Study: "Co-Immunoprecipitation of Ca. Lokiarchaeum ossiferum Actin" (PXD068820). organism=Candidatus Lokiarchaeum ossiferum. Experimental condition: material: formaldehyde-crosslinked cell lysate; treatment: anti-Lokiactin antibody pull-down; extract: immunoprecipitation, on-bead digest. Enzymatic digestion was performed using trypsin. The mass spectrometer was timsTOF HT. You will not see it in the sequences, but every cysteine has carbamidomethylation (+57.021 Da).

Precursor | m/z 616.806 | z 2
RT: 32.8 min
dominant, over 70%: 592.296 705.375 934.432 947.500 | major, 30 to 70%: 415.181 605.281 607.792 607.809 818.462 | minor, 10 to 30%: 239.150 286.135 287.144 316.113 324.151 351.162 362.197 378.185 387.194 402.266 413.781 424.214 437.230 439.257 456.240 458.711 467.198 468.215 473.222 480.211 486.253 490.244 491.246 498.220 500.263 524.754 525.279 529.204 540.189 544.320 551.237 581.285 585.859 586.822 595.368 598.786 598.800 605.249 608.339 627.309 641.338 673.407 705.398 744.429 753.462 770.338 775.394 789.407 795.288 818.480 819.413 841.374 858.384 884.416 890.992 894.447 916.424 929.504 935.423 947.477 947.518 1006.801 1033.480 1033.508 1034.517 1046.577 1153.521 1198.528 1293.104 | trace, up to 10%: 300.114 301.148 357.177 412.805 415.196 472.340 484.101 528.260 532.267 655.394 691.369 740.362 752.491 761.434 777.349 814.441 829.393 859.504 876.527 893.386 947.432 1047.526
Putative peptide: QAVDTIDDLDK - near certain
Theoretical neutral mass: 1231.5932 Da; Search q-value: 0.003; Source protein: Nop domain-containing protein (NEF87_002250, A0ABY6HRD7); Species: Candidatus Lokiarchaeum; Neutral mass: 1231.597 Da
Fragment ions:
mz,ion
458.71,y8-H2O++
473.22,y4-NH3
490.24,y4
498.22,b5-NH3
605.28,y5
607.79,p-H2O++
819.41,y7
858.38,b8
916.42,y8-H2O
934.43,y8
1033.51,y9
1034.52,y9 iso1